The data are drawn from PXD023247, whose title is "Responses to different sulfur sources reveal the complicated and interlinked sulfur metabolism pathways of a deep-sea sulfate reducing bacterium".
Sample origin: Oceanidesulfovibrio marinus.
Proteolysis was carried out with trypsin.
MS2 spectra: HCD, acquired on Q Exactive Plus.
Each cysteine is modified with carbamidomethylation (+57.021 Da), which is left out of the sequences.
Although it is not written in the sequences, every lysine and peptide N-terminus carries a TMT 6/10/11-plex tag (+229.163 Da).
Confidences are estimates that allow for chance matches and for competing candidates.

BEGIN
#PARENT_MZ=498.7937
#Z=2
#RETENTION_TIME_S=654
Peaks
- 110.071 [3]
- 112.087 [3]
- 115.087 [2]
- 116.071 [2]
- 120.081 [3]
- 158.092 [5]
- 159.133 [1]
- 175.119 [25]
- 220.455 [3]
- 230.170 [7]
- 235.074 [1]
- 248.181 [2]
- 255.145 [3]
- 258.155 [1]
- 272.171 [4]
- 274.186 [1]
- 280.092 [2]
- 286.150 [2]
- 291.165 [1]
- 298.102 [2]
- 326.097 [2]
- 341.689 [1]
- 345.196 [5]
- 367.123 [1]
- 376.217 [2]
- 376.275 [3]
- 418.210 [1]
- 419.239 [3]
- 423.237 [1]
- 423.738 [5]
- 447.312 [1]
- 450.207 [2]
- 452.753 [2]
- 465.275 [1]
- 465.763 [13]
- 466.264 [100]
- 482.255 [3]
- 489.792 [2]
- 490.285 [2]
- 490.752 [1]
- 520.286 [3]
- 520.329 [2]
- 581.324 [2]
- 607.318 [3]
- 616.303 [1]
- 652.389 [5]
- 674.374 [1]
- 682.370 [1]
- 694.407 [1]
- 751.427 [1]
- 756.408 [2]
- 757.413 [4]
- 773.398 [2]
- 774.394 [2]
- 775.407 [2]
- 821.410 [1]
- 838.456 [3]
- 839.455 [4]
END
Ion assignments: 110.071 -> imm. H | 112.087 -> imm. R-NH3 | 158.092 -> y1-NH3 | 175.119 -> y1 | 230.170 -> tag ion | 286.150 -> y3-NH3 | 345.196 -> b1 | 376.217 -> b5 2+ | 482.255 -> b2 | 489.792 -> precursor-H2O 2+ | 581.324 -> b3 | 652.389 -> y6 | 694.407 -> b4 | 751.427 -> b5
Peptide matches: {"DHVLGAR": 0.99}
Calculated mass: 995.5715 Da
Error: +1.3 ppm
Intensity explained: 25%
Residues the ladder does not order: none